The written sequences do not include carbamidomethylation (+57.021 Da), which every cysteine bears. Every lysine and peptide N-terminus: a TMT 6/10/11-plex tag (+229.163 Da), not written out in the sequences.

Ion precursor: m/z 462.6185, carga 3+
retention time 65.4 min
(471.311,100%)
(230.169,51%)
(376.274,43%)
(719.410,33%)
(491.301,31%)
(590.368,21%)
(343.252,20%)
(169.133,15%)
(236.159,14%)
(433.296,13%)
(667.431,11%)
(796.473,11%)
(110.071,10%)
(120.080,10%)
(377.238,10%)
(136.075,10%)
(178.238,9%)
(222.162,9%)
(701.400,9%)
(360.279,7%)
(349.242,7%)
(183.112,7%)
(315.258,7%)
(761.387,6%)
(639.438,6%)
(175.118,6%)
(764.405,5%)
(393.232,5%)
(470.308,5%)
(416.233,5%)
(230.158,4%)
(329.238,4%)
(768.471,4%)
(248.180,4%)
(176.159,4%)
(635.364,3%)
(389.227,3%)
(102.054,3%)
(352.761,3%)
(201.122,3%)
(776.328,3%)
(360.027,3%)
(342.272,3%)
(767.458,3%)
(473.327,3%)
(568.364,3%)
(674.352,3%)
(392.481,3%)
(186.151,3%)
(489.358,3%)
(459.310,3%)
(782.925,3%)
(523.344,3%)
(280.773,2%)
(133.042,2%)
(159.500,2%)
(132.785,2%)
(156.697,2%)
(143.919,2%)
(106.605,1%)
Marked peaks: {"y1": 376.274, "y2": 491.301, "y3": 590.368, "y4": 719.410, "b1": 343.252, "b2": 471.311, "b3": 568.364, "b4": 667.431, "b5": 796.473, "y4-18": 701.400, "a1": 315.258, "a4": 639.438, "imm. E": 102.054, "cleaved tag": 230.169}
Putative peptide: IQPVEVDK, 0.99
PTMs: only the fixed ones
Formula: C57[13C]8H110N12[15N]2O18
Precursor mass error: +0.4 ppm
Bonds covered: 7 of 7
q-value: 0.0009
Source protein: Glycine cleavage system P protein (GLDC, A0ABI7X759)
Position in protein: 664-671
Observed mass: 1384.834 Da

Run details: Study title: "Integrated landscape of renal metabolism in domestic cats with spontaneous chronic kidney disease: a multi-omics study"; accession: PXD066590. The sample was prepared from Felis catus. Sample details: material: kidney cortex. Digest: trypsin. Analysis was carried out on Orbitrap Fusion Lumos.